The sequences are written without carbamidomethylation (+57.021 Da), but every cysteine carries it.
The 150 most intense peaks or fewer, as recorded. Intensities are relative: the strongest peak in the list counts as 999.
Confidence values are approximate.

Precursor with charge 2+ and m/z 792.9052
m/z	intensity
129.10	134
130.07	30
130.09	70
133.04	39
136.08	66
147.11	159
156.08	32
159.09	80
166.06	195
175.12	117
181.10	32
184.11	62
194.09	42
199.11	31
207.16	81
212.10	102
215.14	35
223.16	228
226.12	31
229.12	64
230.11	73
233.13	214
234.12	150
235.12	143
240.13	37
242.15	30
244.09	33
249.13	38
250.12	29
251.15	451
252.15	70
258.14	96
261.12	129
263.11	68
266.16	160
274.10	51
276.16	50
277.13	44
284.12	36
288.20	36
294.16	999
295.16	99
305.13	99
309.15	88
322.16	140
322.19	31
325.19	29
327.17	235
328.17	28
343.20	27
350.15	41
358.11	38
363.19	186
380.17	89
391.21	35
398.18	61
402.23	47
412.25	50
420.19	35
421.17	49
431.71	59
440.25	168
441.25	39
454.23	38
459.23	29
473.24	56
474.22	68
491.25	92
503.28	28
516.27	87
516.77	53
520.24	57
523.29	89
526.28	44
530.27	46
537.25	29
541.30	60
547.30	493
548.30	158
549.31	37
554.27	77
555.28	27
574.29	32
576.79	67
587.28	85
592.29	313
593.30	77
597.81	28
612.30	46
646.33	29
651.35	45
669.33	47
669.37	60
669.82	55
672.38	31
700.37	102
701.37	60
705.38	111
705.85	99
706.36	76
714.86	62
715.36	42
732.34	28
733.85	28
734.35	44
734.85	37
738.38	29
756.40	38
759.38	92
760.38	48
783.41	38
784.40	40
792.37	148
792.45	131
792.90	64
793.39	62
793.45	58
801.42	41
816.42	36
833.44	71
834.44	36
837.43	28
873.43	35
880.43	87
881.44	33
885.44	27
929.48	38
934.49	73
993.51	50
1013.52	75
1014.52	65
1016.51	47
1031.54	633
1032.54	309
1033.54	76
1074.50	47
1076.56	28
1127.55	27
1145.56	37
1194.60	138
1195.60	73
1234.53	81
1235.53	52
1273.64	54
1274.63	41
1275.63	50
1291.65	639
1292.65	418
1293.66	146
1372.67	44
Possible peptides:
- (carb)-LHPYPTQITQSEK (very strong, 99%)
Modified residues: carbamylation on the N-terminus; Formula: C70H109N19O23; Theoretical neutral mass: 1583.7944 Da; Precursor error: +0.9 ppm; Matched intensity: 60%; Cleavages seen: 12 of 12; From protein: Dolichyl-diphosphooligosaccharide--protein glycosyltransferase subunit 1 (RPN1, P04843); Protein positions: 139-151; Stretches of unproven order: none
What each peak is: 147.11 y1, 276.16 y2, 363.19 y3, 491.25 y4, 592.29 y5, 705.38 y6, 833.44 y7, 934.49 y8, 1031.54 y9, 516.27 y9^2+, 1194.60 y10, 597.81 y10^2+, 1291.65 y11, 646.33 y11^2+, 714.86 y12^2+, 294.16 b2, 391.21 b3, 554.27 b4, 880.43 b7, 993.51 b8, 130.09 y1-NH3, 258.14 y2-H2O, 473.24 y4-H2O, 474.22 y4-NH3, 574.29 y5-H2O, 816.42 y7-NH3, 1013.52 y9-H2O, 1273.64 y11-H2O, 705.85 y12-H2O^2+, 431.71 b7-H2O^2+, 1076.56 b9-H2O, 129.10 a1, 266.16 a2, 526.28 a4, 784.40 p-NH3^2+, 181.10 int PT-H2O, 199.11 int PT, 212.10 int TQ-H2O, 215.14 int IT, 230.11 int TQ, 233.13 int PY-CO, 235.12 int HP, 242.15 int QI, 261.12 int PY, 309.15 int PTQ-H2O, 325.19 int TQI-H2O, 327.17 int PTQ, 343.20 int TQI, 398.18 int HPY, 440.25 int PTQI, 459.23 int PYPT, 541.30 int PTQIT, 587.28 int PYPTQ, 700.37 int PYPTQI, 136.08 imm(Y), 295.16 b2 M+1, 328.17 int PTQ M+1, 441.25 int PTQI M+1, 516.77 y9^2+ M+1, 555.28 b4 M+1, 593.30 y5 M+1, 701.37 int PYPTQI M+1, 706.36 y12-H2O^2+ M+1, 715.36 y12^2+ M+1, 834.44 y7 M+1, 881.44 b7 M+1, 1032.54 y9 M+1, 1033.54 y9 M+2, 1195.60 y10 M+1, 1292.65 y11 M+1, 1293.66 y11 M+2

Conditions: Organism(s): Homo sapiens. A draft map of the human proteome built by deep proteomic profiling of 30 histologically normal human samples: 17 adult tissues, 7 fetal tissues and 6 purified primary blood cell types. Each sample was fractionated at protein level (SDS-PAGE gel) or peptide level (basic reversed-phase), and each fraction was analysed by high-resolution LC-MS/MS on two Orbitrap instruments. Sample details: clinical group: histologically normal; time: adult; material: monocytes; extract: basic reversed-phase peptide fractionation; method: basic reversed-phase fractionation, LTQ Orbitrap Elite; fraction: 07. Fragmentation = HCD.